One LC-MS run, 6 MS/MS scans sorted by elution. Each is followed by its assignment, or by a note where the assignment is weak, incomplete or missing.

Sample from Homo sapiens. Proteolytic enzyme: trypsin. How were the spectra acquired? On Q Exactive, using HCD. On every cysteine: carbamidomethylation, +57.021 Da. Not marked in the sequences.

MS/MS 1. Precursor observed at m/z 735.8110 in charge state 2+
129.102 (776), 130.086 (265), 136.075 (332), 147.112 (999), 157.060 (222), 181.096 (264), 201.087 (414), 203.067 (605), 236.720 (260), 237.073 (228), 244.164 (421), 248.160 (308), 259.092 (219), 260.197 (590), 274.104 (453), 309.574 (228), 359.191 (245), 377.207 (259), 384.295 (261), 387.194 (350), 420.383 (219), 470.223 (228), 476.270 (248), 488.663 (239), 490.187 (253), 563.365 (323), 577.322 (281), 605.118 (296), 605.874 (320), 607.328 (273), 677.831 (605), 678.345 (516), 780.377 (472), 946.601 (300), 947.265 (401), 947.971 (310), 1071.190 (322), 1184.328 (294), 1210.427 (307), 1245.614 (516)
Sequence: YCGHCNTTTDIK via the M+1 peak - more likely than not
Assigned peaks: 147.11 y_1; 129.10 y_1-H2O; 260.20 y_2; 136.08 Imm-Y; 1210.43 b_10; 577.32 y_5; 130.09 y_1-NH3; 476.27 y_4

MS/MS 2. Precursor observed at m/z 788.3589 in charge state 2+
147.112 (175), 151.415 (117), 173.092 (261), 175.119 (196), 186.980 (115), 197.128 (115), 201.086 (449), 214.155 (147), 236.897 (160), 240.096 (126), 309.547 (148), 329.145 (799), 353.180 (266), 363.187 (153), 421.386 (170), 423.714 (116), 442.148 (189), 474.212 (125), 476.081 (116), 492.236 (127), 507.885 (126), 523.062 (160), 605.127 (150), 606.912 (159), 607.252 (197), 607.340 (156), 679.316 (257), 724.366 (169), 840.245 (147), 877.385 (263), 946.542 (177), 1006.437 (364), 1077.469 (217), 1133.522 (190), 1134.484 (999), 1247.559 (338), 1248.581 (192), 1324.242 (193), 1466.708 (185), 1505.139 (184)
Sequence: AEQLGAEGNVDESQ(+0.98)K - almost certain
Molecular formula: C63H102N18O29
Backbone bonds with an ion: 10 of 14
Assigned peaks: 1134.48 y_11; 329.15 b_3; 201.09 b_2; 1006.44 y_9; 1247.56 y_12; 877.39 y_8; 173.09 a_2; 679.32 y_13-H2O(2+); 1077.47 y_10; 607.25 y_5; 147.11 y_1; 363.19 y_3; 492.24 y_4; 474.21 y_4-H2O

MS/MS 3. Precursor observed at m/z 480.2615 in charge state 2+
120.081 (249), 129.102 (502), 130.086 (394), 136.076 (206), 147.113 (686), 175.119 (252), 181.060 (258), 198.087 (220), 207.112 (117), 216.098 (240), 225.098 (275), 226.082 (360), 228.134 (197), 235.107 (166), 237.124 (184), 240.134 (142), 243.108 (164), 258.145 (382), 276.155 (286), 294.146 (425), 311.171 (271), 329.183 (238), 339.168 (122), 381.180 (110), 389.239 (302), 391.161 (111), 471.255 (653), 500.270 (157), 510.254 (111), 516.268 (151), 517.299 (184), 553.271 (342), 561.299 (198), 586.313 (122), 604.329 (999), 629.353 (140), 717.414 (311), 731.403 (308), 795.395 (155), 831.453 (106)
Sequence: QNISQLEK - almost certain
Molecular formula: C40H70N12O15
Backbone bonds with an ion: 7 of 7
Assigned peaks: 604.33 y_5; 147.11 y_1; 471.26 prec-H2O(2+); 129.10 y_1-H2O; 130.09 y_1-NH3; 258.15 y_2-H2O; 226.08 b_2-NH3; 553.27 b_5-H2O; 717.41 y_6; 389.24 y_3; 276.16 y_2; 225.10 b_2-H2O; 311.17 internal-ISQ-H2O; 216.10 internal-SQ; 329.18 internal-ISQ; 198.09 internal-SQ-H2O; 228.13 internal-NI; 517.30 y_4; 243.11 b_2; 500.27 y_4-NH3; 795.40 b_7-H2O; 586.31 y_5-H2O; 339.17 b_3-NH3; 831.45 y_7

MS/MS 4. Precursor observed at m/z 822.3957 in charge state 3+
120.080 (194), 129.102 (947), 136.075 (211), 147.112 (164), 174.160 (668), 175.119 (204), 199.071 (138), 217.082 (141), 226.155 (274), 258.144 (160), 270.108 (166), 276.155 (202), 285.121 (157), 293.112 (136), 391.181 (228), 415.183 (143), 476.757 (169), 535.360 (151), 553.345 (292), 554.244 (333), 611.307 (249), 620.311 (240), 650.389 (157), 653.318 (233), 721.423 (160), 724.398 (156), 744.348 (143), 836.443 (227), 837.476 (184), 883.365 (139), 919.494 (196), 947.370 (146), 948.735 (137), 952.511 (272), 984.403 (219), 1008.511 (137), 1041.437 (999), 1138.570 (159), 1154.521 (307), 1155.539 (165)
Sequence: SSQPKPVIDADTALGTDDVYDEK via the M+1 peak - almost certain
Molecular formula: C105H166N26O42
Backbone bonds with an ion: 14 of 22
Assigned peaks: 1041.44 y_9; 129.10 y_1-H2O; 554.24 y_4; 1154.52 y_10; 226.16 internal-PK; 952.51 b_9; 611.31 b_12-H2O(2+); 620.31 b_12(2+); 653.32 y_5; 391.18 y_3; 984.40 y_8; 136.08 Imm-Y; 276.16 y_2; 837.48 b_8; 476.76 b_9(2+); 147.11 y_1; 258.14 y_2-H2O; 1138.57 b_11; 650.39 internal-PKPVID; 285.12 b_3-H2O; 724.40 b_7; 535.36 internal-PKPVI; 415.18 internal-IDAD; 217.08 internal-DT; 883.37 y_7; 199.07 internal-DT-H2O

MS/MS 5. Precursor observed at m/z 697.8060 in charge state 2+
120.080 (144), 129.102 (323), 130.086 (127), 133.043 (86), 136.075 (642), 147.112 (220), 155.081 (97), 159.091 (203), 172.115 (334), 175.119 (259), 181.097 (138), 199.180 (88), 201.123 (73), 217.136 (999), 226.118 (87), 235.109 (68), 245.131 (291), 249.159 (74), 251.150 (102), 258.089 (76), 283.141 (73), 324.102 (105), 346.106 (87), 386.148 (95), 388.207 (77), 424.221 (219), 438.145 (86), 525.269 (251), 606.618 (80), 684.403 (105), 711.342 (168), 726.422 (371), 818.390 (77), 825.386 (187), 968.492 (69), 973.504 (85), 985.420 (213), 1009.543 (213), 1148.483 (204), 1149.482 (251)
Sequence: MLYCNWTGGYK via the M+2 peak - highly likely
Molecular formula: C63H89N15O17S2
Backbone bonds with an ion: 7 of 10
Assigned peaks: 217.14 a_2; 136.08 Imm-Y; 129.10 y_1-H2O; 245.13 b_2; 1149.48 y_9 13C; 525.27 y_5; 147.11 y_1; 424.22 y_4; 985.42 y_8; 1148.48 y_9; 159.09 Imm-W; 825.39 y_7; 711.34 y_6; 130.09 y_1-NH3; 324.10 internal-YC; 438.15 internal-YCN; 133.04 Imm-C(cam)

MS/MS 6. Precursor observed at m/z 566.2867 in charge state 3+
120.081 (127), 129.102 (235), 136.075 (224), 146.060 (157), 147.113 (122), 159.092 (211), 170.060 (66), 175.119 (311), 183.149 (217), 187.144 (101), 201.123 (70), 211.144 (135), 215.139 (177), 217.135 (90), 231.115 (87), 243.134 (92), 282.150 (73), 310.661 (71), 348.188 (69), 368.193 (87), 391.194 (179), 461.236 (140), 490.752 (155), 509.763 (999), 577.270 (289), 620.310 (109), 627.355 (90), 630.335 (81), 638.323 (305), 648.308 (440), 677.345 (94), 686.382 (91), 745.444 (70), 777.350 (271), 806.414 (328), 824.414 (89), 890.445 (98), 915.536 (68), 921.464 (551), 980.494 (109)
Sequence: HTQLTGPALEAWTDR via the M+1 peak - almost certain
Molecular formula: C74H114N22O24
Backbone bonds with an ion: 8 of 14
Assigned peaks: 648.31 y_5; 806.41 b_8; 175.12 y_1; 638.32 b_6; 577.27 y_4; 777.35 y_6; 159.09 Imm-W; 391.19 y_3; 620.31 b_6-H2O; 890.45 y_7; 368.19 b_7(2+); 282.15 b_5-H2O(2+); 310.66 b_6-H2O(2+)